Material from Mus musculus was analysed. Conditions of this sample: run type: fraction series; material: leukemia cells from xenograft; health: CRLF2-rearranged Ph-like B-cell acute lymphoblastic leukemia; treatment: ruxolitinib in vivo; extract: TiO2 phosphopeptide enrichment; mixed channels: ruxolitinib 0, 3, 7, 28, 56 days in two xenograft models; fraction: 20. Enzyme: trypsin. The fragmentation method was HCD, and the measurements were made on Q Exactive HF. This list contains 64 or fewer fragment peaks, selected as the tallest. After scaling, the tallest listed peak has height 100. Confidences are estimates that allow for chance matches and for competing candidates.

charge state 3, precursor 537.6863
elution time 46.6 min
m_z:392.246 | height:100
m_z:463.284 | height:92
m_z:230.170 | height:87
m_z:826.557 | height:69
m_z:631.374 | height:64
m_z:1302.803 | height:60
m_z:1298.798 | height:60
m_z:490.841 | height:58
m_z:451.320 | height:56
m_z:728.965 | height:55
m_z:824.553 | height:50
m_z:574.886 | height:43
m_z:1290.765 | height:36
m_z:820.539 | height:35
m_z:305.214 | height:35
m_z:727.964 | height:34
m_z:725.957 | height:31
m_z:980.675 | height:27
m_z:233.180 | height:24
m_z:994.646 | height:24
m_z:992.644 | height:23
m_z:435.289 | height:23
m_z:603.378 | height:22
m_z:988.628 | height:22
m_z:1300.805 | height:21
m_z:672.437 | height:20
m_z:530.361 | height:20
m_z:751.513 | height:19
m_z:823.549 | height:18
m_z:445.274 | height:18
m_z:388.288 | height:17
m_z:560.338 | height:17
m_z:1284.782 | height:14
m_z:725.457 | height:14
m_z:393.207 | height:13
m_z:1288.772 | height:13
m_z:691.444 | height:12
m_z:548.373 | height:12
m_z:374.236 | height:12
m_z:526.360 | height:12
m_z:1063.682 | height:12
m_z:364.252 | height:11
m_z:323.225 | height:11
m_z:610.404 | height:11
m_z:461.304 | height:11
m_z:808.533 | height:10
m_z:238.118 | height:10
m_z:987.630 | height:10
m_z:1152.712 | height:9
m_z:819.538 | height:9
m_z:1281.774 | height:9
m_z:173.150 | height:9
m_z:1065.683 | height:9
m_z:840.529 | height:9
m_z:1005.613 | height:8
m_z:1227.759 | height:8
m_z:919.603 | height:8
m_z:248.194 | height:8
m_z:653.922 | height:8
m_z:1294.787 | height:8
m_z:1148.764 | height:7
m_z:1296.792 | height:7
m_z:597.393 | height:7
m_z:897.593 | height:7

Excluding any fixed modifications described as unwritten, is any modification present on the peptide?
Yes - a TMTpro tag on the N-terminus, a TMTpro tag on K6 and a TMTpro tag on K7.

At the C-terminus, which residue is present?
Lysine, written K.

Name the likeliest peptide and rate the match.
[TMTpro]-SAPAPK[TMTpro]K[TMTpro]
Estimated probability: 99%
Close rivals: none close

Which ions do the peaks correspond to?
y1+ 451.320
y3+ 980.675
y3++ 490.841
y4++ 526.360
y5+ 1148.764
y5++ 574.886
y6++ 610.404
b1+ 392.246
b2+ 463.284
b3+ 560.338
b4+ 631.374
b2-H2O+ 445.274
a1+ 364.252
a2+ 435.289
a4+ 603.378
intact tag 305.214

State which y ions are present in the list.
y1, y3, y4, y5 and y6.

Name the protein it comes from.
Histone H2B type 3-B (H2bc26, Q8CGP0), residues 7 to 13 (shared; other genes: 12).